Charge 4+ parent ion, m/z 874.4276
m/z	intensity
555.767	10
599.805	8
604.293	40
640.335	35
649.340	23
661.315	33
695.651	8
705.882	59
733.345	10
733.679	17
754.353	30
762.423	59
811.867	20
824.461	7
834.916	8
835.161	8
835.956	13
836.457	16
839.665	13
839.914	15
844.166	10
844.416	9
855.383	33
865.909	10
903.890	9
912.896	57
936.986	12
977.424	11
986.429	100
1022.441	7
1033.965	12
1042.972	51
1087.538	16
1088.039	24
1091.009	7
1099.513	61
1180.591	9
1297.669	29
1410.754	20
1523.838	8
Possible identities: {"AGGLGLNLQSADTVIIFDSDWNPHQDLQAQDR": "very likely"}
PTMs: none; Calculated monoisotopic mass: 3493.6862 Da; Precursor mass error: -1.4 ppm; Matched intensity: 63%; Bond coverage: 11 of 31; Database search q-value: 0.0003; Protein: SWI/SNF-related matrix-associated actin-dependent regulator of chromatin subfamily A member 4 (Smarca4, Q3TKT4); Location: 1158-1189; Taxon: Mus musculus; Order taken from the database: A1-Q9, S10-V14, H24-R32
Matched peaks:
555.767	10	y9++
599.805	8	unassigned
604.293	40	y10++
640.335	35	unassigned
649.340	23	unassigned
661.315	33	y11++
695.651	8	y17+++
705.882	59	unassigned
733.345	10	y18+++
733.679	17	y18+++ 13C
754.353	30	y12++
762.423	59	unassigned
811.867	20	y13++
824.461	7	b9+
834.916	8	unassigned
835.161	8	unassigned
835.956	13	unassigned
836.457	16	unassigned
839.665	13	unassigned
839.914	15	unassigned
844.166	10	unassigned
844.416	9	unassigned
855.383	33	y14++
865.909	10	unassigned
903.890	9	y15-H2O++
912.896	57	y15++
936.986	12	unassigned
977.424	11	y16-H2O++
986.429	100	y16++
1022.441	7	unassigned
1033.965	12	y17-H2O++
1042.972	51	y17++
1087.538	16	unassigned
1088.039	24	unassigned
1091.009	7	y18-NH3++
1099.513	61	y18++
1180.591	9	b13-H2O+
1297.669	29	b14+
1410.754	20	b15+
1523.838	8	b16+

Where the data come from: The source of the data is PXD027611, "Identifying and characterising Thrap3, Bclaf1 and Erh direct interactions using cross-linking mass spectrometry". This one is from Mus musculus. Conditions of this sample: strain: mouse embryonic stem cells; material: nuclear extract; treatment: DSSO cross-linking; extract: anti-ARID1A immunoprecipitation, high-pH reversed-phase fractionated. Cleaved with trypsin. Fragmentation by CID; spectra measured on Orbitrap Fusion Lumos.